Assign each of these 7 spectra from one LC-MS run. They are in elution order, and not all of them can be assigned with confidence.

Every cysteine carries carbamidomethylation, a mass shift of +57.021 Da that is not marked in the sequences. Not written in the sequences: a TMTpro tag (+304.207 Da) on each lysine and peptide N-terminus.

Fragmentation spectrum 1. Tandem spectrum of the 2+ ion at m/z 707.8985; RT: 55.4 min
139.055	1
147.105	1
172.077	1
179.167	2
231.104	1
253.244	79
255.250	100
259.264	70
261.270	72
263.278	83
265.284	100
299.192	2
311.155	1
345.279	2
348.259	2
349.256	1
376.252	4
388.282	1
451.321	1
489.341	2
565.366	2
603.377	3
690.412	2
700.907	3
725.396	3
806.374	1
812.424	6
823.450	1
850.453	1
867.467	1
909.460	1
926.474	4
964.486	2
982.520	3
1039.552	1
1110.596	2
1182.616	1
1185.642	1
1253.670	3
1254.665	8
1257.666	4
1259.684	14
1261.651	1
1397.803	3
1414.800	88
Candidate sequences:
#1 ALNSCNK (confidence 0.90)
Matched intensity: 18% | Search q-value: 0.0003
Peak annotations: 451.321 -> y(1)+ | 565.366 -> y(2)+ | 725.396 -> y(3)+ | 812.424 -> y(4)+ | 926.474 -> y(5)+ | 1039.552 -> y(6)+ | 376.252 -> b(1)+ | 489.341 -> b(2)+ | 603.377 -> b(3)+ | 690.412 -> b(4)+ | 850.453 -> b(5)+ | 964.486 -> b(6)+ | 909.460 -> y(5)-NH3+ | 348.259 -> a(1)+ | 1414.800 -> precursor+

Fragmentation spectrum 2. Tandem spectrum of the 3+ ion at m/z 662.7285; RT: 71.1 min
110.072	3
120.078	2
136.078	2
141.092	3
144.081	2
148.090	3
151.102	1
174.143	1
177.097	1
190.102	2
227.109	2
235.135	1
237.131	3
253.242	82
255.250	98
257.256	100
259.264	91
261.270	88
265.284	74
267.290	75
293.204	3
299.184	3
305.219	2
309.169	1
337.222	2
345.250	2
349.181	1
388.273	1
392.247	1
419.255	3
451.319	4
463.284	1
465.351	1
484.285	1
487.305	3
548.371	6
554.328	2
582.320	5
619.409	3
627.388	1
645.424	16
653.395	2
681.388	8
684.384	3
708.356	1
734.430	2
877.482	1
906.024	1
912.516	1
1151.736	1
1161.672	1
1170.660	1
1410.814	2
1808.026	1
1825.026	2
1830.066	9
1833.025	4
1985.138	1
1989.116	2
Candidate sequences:
#1 ASLKEDDAPK (confidence 0.85)
Matched intensity: 3% | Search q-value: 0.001 | Species: Cricetulus griseus
Peak annotations: 451.319 -> y(1)+ | 548.371 -> y(2)+ | 619.409 -> y(3)+ | 734.430 -> y(4)+ | 1410.814 -> y(7)+ | 463.284 -> b(2)+ | 684.384 -> b(7)++

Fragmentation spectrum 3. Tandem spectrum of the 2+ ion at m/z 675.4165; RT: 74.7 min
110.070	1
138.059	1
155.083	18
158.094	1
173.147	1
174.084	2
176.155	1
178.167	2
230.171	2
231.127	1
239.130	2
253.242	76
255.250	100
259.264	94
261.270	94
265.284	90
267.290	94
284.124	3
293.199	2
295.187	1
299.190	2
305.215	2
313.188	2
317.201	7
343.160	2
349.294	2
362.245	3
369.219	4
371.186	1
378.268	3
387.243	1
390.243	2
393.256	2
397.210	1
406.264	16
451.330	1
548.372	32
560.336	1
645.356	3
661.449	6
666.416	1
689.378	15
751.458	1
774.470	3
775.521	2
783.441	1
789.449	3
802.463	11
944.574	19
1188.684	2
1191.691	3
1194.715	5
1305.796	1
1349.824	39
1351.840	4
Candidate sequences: unknown

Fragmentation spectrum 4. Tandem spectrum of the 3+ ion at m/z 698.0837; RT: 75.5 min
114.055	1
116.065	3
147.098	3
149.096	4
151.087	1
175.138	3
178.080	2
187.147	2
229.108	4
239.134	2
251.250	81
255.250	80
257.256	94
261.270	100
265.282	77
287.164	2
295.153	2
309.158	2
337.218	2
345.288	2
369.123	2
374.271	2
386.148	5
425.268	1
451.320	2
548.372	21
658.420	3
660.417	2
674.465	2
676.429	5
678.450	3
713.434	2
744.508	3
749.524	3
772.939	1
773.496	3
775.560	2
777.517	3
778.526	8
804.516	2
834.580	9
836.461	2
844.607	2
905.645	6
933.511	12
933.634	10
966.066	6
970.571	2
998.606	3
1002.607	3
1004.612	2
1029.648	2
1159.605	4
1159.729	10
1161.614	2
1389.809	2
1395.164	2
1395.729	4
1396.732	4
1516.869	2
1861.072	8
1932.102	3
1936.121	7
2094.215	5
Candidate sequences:
#1 PKVPEPCQPK (confidence 0.90)
Matched intensity: 12% | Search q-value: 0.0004
Peak annotations: 451.320 -> y(1)+ | 548.372 -> y(2)+ | 676.429 -> y(3)+ | 836.461 -> y(4)+ | 933.511 -> y(5)+ | 1159.605 -> y(7)+ | 933.634 -> b(3)+ | 1159.729 -> b(5)+ | 772.939 -> b(8)++ | 658.420 -> y(3)-H2O+ | 374.271 -> a(1)+ | 905.645 -> a(3)+

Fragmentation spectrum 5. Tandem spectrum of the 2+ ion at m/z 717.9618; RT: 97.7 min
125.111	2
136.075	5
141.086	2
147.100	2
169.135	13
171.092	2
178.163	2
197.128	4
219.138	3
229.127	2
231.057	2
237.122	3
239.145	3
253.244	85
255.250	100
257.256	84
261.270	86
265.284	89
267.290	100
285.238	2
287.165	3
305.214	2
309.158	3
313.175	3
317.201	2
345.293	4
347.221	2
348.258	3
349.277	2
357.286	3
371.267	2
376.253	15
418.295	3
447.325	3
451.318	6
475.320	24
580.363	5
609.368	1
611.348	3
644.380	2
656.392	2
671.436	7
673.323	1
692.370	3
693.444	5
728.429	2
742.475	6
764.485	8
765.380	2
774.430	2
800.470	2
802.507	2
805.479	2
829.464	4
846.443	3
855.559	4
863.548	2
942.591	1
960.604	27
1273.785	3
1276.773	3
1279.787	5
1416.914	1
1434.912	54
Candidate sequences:
#1 AVPVAIEK (confidence 0.90)
Matched intensity: 21% | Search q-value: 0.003 | Species: Cricetulus griseus
Peak annotations: 451.318 -> y(1)+ | 580.363 -> y(2)+ | 693.444 -> y(3)+ | 764.485 -> y(4)+ | 863.548 -> y(5)+ | 960.604 -> y(6)+ | 376.253 -> b(1)+ | 475.320 -> b(2)+ | 671.436 -> b(4)+ | 742.475 -> b(5)+ | 855.559 -> b(6)+ | 942.591 -> y(6)-H2O+ | 348.258 -> a(1)+ | 447.325 -> a(2)+ | 1434.912 -> precursor+ | 305.214 -> tag ion

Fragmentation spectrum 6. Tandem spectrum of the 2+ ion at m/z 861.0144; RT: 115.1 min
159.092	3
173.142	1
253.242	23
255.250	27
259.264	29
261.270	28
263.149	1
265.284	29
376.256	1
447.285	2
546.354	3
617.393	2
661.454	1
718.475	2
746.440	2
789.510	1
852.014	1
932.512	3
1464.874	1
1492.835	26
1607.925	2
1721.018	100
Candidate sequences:
#1 AAVAWEAGKPL (confidence 0.90)
Matched intensity: 41% | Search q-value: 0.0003
Peak annotations: 661.454 -> y(3)+ | 718.475 -> y(4)+ | 789.510 -> y(5)+ | 447.285 -> b(2)+ | 546.354 -> b(3)+ | 617.393 -> b(4)+ | 932.512 -> b(6)+ | 852.014 -> precursor-H2O++ | 1721.018 -> precursor+ | 159.092 -> imm(W)

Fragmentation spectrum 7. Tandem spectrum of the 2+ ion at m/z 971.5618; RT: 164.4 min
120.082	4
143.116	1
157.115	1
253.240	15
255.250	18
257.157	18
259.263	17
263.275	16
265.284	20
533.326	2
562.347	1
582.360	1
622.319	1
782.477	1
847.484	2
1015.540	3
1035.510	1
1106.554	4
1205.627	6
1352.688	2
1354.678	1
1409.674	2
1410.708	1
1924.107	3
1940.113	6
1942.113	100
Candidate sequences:
#1 GLSVADLAESIMK (confidence 0.80)
Peak annotations: 582.360 -> y(2)+ | 782.477 -> y(4)+ | 562.347 -> b(3)+ | 847.484 -> b(6)+ | 1942.113 -> precursor+

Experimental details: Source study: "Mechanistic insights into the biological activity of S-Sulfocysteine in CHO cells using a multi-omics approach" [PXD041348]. Sampled organism(s): Cricetulus griseus. Experimental condition: run type: fraction series; strain: CHO-K1 GS; material: cells; extract: tryptic peptides, high pH reversed-phase fraction; fraction: fraction 3. The protease used was trypsin. Acquired on timsTOF Pro.